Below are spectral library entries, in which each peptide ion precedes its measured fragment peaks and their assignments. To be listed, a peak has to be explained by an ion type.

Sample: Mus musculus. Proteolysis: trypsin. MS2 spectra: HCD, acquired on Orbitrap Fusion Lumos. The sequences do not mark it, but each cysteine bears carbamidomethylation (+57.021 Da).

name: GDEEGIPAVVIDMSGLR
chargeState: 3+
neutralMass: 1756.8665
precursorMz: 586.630
mass: [141.1021, 143.1177, 145.0607, 169.0971, 171.1128, 173.0555, 175.1188, 185.1649, 187.0717, 201.1230, 213.1599, 219.0808, 229.1184, 241.0816, 245.0765, 259.0923, 268.1658, 284.0861, 288.2028, 298.1028, 302.0983, 316.1138, 345.2247, 367.2347, 374.1170, 396.2092, 413.1279, 415.2255, 431.1410, 432.2569, 470.1537, 480.3199, 488.1609, 546.2740, 563.2976, 573.2507, 579.3204, 583.2372, 595.3457, 601.2477, 660.3105, 678.3249, 741.3400, 751.3257, 769.3379, 773.4054, 791.4084, 840.4094, 850.3929, 868.4040, 890.4773, 949.4595, 967.4677, 989.5455, 1060.5825, 1157.6359]
rel_int: [6, 4, 4, 25, 3, 15, 10, 10, 3, 3, 4, 2, 5, 5, 3, 6, 25, 3, 3, 2, 6, 5, 13, 16, 3, 2, 2, 2, 5, 30, 3, 4, 4, 2, 54, 8, 10, 7, 10, 14, 3, 100, 4, 3, 13, 2, 84, 6, 4, 16, 45, 2, 7, 15, 8, 6]
label: ["int. PA-28", "int. GI-28", "a2", "int. PA", "int. GI", "b2", "y1", "int. VI-28", "int. EG", "int. ID-28", "int. VI", "int. MS", "int. ID", "int. EE-18", "int. DE", "int. EE", "int. GIP", "b3-18", "y2", "int. EEG-18", "b3", "int. EEG", "y3", "int. PAVV", "int. DEE", "y7^2", "b4-18", "y4-17", "b4", "y4", "b5-18", "int. PAVVI", "b5", "y5-17", "y5", "a6", "y11^2", "b6-18", "int. PAVVID", "b6", "y6-18", "y6", "a8", "b8-18", "b8", "y7-18", "y7", "a9", "b9-18", "b9", "y8", "b10-18", "b10", "y9", "y10", "y11"]
Confidence in the match: 99%

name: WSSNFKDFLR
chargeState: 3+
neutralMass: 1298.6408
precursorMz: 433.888
mass: [120.0802, 158.0917, 159.0910, 175.1182, 271.1761, 288.2031, 289.1139, 331.1892, 339.6979, 413.2338, 458.1651, 470.2560, 513.7733, 548.2833, 550.2989, 557.2891, 661.3712, 678.3943, 825.4623, 922.4722, 939.5094]
rel_int: [77, 9, 70, 55, 10, 16, 7, 4, 7, 9, 6, 11, 17, 9, 100, 27, 6, 48, 37, 4, 13]
label: ["imm. F", "y1-17", "imm. W", "y1", "y2-17", "y2", "int. SSN", "y5-17^2", "y5^2", "y6^2", "b4-17", "y7^2", "y8^2", "y9-18^2", "y4", "y9^2", "y5-17", "y5", "y6", "y7-17", "y7"]
Confidence in the match: 99%

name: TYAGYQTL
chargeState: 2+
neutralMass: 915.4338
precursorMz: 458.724
mass: [132.1012, 136.0750, 215.1381, 233.1490, 237.1225, 247.1064, 265.1176, 292.1286, 318.1447, 336.1559, 343.1956, 349.1516, 375.1662, 393.1772, 528.2443, 538.2316, 556.2400, 563.2871, 634.3153]
rel_int: [30, 47, 8, 21, 100, 4, 22, 15, 4, 4, 11, 4, 8, 11, 6, 7, 8, 5, 9]
label: ["y1", "imm. Y", "y2-18", "y2", "a2", "b2-18", "b2", "int. YAG", "b3-18", "b3", "y3-18", "int. GYQ", "b4-18", "b4", "a5", "b5-18", "b5", "y5-18", "y6-18"]
Confidence in the match: 98%

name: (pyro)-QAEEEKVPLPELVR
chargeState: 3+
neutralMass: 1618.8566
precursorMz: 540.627
mass: [155.0810, 175.1177, 274.1902, 307.1861, 340.1891, 387.2710, 441.1592, 516.3134, 570.2031, 596.3386, 613.3671, 698.2985, 779.3619, 797.3682, 823.5056, 1007.5051]
rel_int: [5, 19, 3, 37, 4, 12, 4, 13, 9, 4, 100, 11, 7, 64, 12, 7]
label: ["a2", "y1", "y2", "y5^2", "int. LPE", "y3", "b4", "y4", "b5", "y5-17", "y5", "b6", "b7-18", "b7", "y7", "b9"]
Confidence in the match: 99%

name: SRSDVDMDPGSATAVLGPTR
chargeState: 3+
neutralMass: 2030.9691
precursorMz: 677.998
mass: [127.0863, 155.0807, 171.1123, 173.0924, 175.1185, 215.1025, 224.1020, 242.1132, 272.1660, 303.1777, 313.1516, 373.2186, 413.2145, 430.2409, 446.2017, 502.2162, 543.3252, 545.2658, 554.8098, 565.2305, 574.2383, 600.7534, 642.3936, 651.2788, 660.2943, 686.7945, 695.8015, 696.3085, 713.4291, 791.3334, 814.4760, 885.5178, 906.3636, 1042.4207, 1060.4379, 1126.6234, 1129.4507]
rel_int: [7, 14, 5, 6, 10, 4, 9, 13, 5, 6, 7, 16, 8, 100, 6, 5, 64, 7, 15, 6, 13, 7, 39, 19, 41, 9, 7, 7, 38, 15, 32, 14, 98, 7, 11, 7, 6]
label: ["int. PG-28", "int. PG", "int. AV", "int. AT", "y1", "int. DV", "int. PGS-18", "int. PGS", "y5^2", "a3", "int. PGSA", "y3", "y4-17", "y4", "b4", "b9^2", "y5", "b5", "y12-18^2", "b11-18^2", "b11^2", "b12-18^2", "y6", "b13-18^2", "b6", "b14-18^2", "b14^2", "b14^2+i", "y7", "b7", "y8", "y9", "b8", "b10-18", "b10", "y12", "b11-18"]
Confidence in the match: 99%

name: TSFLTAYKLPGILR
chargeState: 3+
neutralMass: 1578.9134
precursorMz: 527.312
mass: [120.0797, 136.0747, 145.0968, 161.0907, 173.0912, 175.1195, 189.0854, 207.1117, 233.1632, 235.1064, 261.1598, 278.1831, 292.1649, 318.1437, 336.1527, 362.2057, 421.2453, 433.2455, 449.2437, 458.3080, 464.2465, 480.3075, 515.8214, 555.3597, 566.3463, 622.8890, 668.4442, 696.4219, 739.9398, 740.4387, 796.5421, 959.5981, 1030.6381, 1131.6893]
rel_int: [38, 11, 3, 27, 5, 6, 21, 6, 13, 6, 9, 13, 9, 17, 11, 3, 5, 4, 4, 10, 4, 6, 8, 100, 32, 19, 39, 25, 10, 10, 26, 14, 9, 9]
label: ["imm. F", "imm. Y", "int. TA-28", "a2", "int. TA", "y1", "b2", "int. SF-28", "int. FL-28", "int. SF", "int. FL", "y5^2", "int. YK", "b3-18", "b3", "int. FLT", "a4", "int. FLTA", "b4", "y4", "int. TAYK", "y8^2", "y9^2", "y5", "y10^2", "y11^2", "y6", "y12^2", "y13^2", "y13^2+i", "y7", "y8", "y9", "y10"]
Confidence in the match: 99%